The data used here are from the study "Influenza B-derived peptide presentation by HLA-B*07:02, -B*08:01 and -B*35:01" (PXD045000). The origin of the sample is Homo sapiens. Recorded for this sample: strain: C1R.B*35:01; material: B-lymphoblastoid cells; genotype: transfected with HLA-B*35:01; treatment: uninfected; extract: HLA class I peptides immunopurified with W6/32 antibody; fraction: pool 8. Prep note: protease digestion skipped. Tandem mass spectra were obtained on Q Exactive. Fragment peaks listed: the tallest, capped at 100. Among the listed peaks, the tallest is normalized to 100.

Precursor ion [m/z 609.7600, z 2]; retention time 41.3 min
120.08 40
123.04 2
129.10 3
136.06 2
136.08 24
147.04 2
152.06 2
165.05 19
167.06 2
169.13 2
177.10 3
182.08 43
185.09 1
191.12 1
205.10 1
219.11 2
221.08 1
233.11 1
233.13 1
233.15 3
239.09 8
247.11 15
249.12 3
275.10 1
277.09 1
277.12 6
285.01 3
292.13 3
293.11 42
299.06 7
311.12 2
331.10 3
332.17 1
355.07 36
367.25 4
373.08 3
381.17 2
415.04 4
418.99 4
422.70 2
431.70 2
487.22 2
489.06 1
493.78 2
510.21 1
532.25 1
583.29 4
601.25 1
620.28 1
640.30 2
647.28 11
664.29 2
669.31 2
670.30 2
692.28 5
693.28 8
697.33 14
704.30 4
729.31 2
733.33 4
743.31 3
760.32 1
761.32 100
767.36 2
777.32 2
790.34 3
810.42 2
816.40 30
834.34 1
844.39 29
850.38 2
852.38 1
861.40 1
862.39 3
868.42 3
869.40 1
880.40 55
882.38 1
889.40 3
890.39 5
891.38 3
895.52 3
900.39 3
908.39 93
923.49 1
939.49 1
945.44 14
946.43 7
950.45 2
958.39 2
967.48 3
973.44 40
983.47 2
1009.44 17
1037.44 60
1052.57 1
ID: M(ox)LRDDGGFEY
Chance of being right: 99%
Alternative assignments: none found
Theoretical neutral mass: 1217.5023 Da; Explained intensity: 65%; From protein: Coatomer subunit gamma-2 (COPG2, Q9UBF2); Residues: 404-413; Observed mass: 1217.505 Da
Assignments: 182.08 = y_1, 311.12 = y_2, 958.39 = y_8, 532.25 = b_4, 647.28 = b_5, 704.30 = b_6, 761.32 = b_7, 381.17 = b_7^2, 908.39 = b_8, 1037.44 = b_9, 293.11 = y_2-H2O, 583.29 = b_5-CH4SO, 640.30 = b_6-CH4SO, 697.33 = b_7-CH4SO, 743.31 = b_7-H2O, 844.39 = b_8-CH4SO, 890.39 = b_8-H2O, 973.44 = b_9-CH4SO, 510.21 = b_9-H2O^2, 233.13 = a_2, 733.33 = a_7, 880.40 = a_8, 1009.44 = a_9, 177.10 = internal-GF-CO, 205.10 = internal-GF, 249.12 = internal-FE-CO, 277.12 = internal-FE, 136.08 = immonium Y